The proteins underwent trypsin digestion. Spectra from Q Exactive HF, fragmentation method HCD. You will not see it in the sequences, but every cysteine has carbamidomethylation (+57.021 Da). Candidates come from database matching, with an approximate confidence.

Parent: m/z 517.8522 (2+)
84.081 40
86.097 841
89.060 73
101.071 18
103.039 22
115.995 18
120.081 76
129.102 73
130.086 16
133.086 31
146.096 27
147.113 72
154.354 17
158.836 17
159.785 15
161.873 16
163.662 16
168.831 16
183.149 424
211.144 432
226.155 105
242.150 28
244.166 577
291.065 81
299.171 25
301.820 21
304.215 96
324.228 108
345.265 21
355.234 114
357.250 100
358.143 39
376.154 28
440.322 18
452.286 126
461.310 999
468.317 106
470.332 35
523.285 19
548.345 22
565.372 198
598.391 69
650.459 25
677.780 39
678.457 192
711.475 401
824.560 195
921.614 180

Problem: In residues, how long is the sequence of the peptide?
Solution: Peptide length = 9 residues.

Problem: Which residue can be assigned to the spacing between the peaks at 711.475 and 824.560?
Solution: The difference is 113.085, which corresponds to leucine or isoleucine (L/I), residue mass 113.084.

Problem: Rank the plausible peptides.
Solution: IPLLQILPK
Posterior probability: 0.99
Close rivals: none close

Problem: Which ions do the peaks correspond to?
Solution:
461.310 y8++
86.097 immonium L/I
244.166 y2
211.144 b2
183.149 a2
711.475 y6
565.372 b5
824.560 y7
678.457 b6
921.614 y8
452.286 int PLLQ
355.234 int LLQ
324.228 b3
468.317 int LLQI
226.155 y2-H2O
357.250 y3
129.102 y1-H2O
147.113 y1
598.391 y5
84.081 immonium K-NH3
470.332 y4
242.150 int LQ
650.459 a6
548.345 b5-NH3
101.071 immonium Q
130.086 y1-NH3

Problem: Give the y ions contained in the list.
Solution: y1, y2, y3, y4, y5, y6, y7 and y8.

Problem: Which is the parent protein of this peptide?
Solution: DNA topoisomerase 4 subunit A (parC, P73077), residues 676 to 684.

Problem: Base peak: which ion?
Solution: The ion at m/z 461.310 is y8++, corresponding to the last 8 residues (PLLQILPK), charge 2+.